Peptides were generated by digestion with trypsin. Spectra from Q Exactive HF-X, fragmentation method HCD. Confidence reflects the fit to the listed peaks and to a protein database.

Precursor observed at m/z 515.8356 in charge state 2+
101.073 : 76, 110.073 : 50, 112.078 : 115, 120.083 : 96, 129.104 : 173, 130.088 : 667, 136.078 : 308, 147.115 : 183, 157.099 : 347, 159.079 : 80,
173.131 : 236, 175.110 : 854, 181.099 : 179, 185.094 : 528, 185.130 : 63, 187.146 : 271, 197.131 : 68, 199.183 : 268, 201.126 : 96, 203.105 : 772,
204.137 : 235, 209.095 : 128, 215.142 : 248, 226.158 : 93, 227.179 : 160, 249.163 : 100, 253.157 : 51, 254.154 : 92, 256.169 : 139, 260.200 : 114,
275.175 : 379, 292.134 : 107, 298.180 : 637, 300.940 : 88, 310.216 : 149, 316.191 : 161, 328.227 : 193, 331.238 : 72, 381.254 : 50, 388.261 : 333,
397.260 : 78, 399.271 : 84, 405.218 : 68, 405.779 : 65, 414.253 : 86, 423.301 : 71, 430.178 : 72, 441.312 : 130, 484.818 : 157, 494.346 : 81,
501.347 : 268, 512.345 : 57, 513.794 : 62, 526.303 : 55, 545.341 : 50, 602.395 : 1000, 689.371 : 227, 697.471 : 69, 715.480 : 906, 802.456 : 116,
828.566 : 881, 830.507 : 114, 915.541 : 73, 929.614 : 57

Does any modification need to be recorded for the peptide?
No.

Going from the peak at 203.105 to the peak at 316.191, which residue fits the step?
The observed gap, 113.086, agrees with the residue mass of leucine or isoleucine (L/I), 113.084.

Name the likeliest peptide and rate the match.
1) TTLLTILAGK (confidence 99%)

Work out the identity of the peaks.
602.40 is y(6), 715.48 is y(7), 828.57 is y(8), 175.11 is a(2), 203.11 is b(2), 130.09 is y(1)-NH3, 298.18 is b(3)-H2O, 185.09 is b(2)-H2O, 275.18 is y(3), 388.26 is y(4), 187.15 is int(TL-CO), 199.18 is int(LL-CO), 501.35 is y(5), 215.14 is int(TL), 204.14 is y(2), 328.23 is int(TLL), 147.12 is y(1), 129.10 is y(1)-H2O, 316.19 is b(3), 227.18 is int(LL), 310.22 is int(TLL-H2O), 441.31 is int(LLTI), 697.47 is y(7)-H2O, 197.13 is int(TL-H2O), 405.78 is y(8)-H2O++, 185.13 is int(LA), 929.61 is y(9)
Apparently also in the isolation window: EPLYQLIYEHLK/3 at m/z 515.96, with 260.20 is y(2), 397.26 is y(3), 526.30 is y(4), 689.37 is y(5), 802.46 is y(6), 915.54 is y(7)